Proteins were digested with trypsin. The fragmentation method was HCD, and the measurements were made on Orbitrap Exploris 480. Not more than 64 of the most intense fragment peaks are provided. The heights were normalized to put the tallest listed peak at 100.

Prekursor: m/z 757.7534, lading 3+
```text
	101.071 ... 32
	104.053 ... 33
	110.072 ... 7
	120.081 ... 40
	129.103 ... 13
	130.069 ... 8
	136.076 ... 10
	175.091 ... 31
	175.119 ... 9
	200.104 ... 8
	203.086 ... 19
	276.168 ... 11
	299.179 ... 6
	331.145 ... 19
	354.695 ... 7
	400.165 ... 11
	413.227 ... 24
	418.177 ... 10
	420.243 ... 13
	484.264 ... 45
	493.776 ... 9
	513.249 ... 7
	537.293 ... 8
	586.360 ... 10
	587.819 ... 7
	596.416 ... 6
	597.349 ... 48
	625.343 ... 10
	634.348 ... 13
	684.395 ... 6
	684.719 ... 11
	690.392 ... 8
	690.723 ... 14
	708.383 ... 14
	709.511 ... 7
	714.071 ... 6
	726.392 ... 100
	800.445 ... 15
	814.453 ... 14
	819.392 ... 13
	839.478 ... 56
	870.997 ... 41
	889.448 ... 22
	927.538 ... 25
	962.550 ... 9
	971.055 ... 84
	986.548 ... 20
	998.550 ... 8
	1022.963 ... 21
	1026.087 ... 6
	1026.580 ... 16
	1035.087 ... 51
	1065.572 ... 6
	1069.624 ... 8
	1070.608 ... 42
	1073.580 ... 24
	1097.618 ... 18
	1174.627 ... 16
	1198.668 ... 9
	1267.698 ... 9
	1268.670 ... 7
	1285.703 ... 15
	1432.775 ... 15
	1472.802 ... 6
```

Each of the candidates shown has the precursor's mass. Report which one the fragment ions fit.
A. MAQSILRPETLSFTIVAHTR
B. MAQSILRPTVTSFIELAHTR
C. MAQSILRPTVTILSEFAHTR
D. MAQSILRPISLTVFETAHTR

Which one? B, MAQSILRPTVTSFIELAHTR. Ion matches (b and y): 15 for A, 30 for B, 21 for C and 18 for D.

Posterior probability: 0.99
Annotated peaks:
- y_6, 726.39
- y_17^2, 971.06
- y_7, 839.48
- y_18^2, 1035.09
- y_5, 597.35
- y_4, 484.26
- y_19^2, 1070.61
- y_15^2, 871.00
- F immonium, 120.08
- M immonium, 104.05
- Q immonium, 101.07
- a_2, 175.09
- y_16^2, 927.54
- y_3, 413.23
- y_9, 1073.58
- y_8, 986.55
- b_3, 331.15
- b_2, 203.09
- b_10, 1097.62
- y_10, 1174.63
- y_18-17^2, 1026.58
- b_12, 1285.70
- b_13, 1432.78
- b_7, 800.45
- y_6-18, 708.38
- y_14^2, 814.45
- y_18^3 isotope, 690.72
- b_12-18^2, 634.35
- y_7^2, 420.24
- y_2, 276.17
- b_4-18, 400.17
- b_4, 418.18
- y_1, 175.12
- b_12-18, 1267.70
- b_11, 1198.67
- y_8^2, 493.78
- y_18^3, 690.39
- a_10, 1069.62
- y_9^2, 537.29
- b_9, 998.55
- int. AQ, 200.10
- H immonium, 110.07
- b_5-18, 513.25
- y_6-18^2, 354.70
- b_12-17, 1268.67
- y_10^2, 587.82
- y_18-18^2, 1026.09
- y_5^2, 299.18
- y_19^3, 714.07